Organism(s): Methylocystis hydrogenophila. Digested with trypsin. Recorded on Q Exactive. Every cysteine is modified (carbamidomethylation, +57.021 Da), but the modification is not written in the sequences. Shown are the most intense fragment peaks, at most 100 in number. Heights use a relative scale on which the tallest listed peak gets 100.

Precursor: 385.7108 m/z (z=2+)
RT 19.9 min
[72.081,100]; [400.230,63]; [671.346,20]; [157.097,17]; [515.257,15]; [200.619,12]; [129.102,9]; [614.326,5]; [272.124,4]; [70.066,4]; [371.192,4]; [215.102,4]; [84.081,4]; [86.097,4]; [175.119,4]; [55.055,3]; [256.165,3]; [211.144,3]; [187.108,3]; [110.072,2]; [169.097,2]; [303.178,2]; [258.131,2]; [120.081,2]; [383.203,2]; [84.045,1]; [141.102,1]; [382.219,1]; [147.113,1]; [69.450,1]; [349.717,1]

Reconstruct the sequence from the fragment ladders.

Neutral mass 769.407 Da (precursor m/z 385.7108, 2+).

The y series is read from the C-terminus and starts from water plus a proton (19.018):
y1 175.119: +156.101 = R
y ion 303.178: +128.059 = possibly Q, or A + G (order not shown)
y ion 400.230: +97.052 = P
y ion 515.257: +115.027 = D
y ion 614.326: +99.069 = V
y ion 671.346: +57.020 = G
From the last y ion up to MH+: 99.07 = V

b series from the N-terminal end, starting value H+ (1.007):
b ion 157.097: +156.090 = possibly R, or G + V (order not shown)
b ion 256.165: +99.068 = V
b ion 371.192: +115.027 = D

Combined: VGVDP[128.059 Da]R. These steps give only the mass of each gap.

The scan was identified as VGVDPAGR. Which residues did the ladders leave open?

128.059: AG, 128.059 by calculation
Calculated mass 769.408 Da; observed 769.407 Da.

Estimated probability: 99%
Peak assignments:
imm V	72.081
y4	400.230
y7	671.346
b2	157.097
y5	515.257
y4^2	200.619
a2	129.102
y6	614.326
internal-GVD	272.124
imm P	70.066
b4	371.192
internal-VD	215.102
y1	175.119
b3	256.165
internal-VD-CO	187.108
internal-PA	169.097
y3	303.178
y5^2	258.131
y4-NH3	383.203
internal-PA-CO	141.102
y4-H2O	382.219